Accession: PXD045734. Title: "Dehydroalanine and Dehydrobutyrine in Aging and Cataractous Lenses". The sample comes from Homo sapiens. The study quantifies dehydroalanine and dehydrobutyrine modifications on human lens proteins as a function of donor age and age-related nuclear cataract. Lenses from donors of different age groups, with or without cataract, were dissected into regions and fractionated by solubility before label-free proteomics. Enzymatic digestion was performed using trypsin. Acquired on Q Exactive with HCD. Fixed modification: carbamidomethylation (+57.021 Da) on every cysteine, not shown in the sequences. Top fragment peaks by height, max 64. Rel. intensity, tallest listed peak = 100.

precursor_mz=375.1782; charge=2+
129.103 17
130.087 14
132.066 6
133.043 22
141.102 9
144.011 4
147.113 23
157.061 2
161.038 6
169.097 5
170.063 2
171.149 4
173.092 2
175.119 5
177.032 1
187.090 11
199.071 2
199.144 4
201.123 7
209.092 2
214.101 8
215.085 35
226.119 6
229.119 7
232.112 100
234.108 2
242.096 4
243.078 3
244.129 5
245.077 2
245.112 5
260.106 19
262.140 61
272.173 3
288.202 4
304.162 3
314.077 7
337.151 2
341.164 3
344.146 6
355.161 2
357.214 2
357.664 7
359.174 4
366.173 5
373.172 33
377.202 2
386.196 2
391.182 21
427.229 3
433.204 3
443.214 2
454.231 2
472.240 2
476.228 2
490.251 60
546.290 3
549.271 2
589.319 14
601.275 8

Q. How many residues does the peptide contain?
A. 7 residues.

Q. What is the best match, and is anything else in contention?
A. MAGVEDK
Match probability: 0.85

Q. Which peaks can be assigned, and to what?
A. 147.113 (y1+); 262.140 (y2+); 391.182 (y3+); 490.251 (y4+); 260.106 (b3+); 359.174 (b4+); 129.103 (y1-H2O+); 130.087 (y1-NH3+); 244.129 (y2-H2O+); 245.112 (y2-NH3+); 373.172 (y3-H2O+); 472.240 (y4-H2O+); 242.096 (b3-H2O+); 341.164 (b4-H2O+); 232.112 (a3+); 366.173 (precursor-H2O++); 201.123 (internal-VE-CO); 229.119 (internal-VE); 245.077 (internal-ED); 344.146 (internal-VED)

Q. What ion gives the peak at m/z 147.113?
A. It is y1+ at m/z 147.113: the last residue (K), charge 1+.